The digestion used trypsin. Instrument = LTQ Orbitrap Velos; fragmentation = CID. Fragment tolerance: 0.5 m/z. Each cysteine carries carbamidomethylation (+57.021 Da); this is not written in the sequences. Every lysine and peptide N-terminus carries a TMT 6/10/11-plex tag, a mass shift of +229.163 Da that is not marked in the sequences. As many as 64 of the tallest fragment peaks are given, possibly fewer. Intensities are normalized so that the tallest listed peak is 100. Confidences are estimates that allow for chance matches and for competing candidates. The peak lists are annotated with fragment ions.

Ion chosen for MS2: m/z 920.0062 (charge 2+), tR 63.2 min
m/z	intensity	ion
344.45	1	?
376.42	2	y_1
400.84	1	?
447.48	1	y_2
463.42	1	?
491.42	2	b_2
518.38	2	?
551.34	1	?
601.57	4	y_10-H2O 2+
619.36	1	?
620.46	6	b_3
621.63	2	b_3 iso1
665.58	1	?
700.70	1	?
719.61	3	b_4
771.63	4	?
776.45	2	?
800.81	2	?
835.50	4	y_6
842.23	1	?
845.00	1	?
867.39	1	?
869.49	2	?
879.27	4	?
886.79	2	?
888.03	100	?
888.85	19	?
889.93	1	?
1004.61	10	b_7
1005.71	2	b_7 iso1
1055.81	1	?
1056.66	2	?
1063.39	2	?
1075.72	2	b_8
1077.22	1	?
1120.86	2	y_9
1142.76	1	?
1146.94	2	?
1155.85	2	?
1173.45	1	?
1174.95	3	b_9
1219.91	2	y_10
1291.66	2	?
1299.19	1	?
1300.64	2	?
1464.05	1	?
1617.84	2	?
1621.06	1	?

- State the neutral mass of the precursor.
  1837.998 Da, obtained as 2 × (m/z − 1.00728).

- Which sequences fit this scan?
  NFEVGLDAVM[+15.9949]AAK (confidence 99%)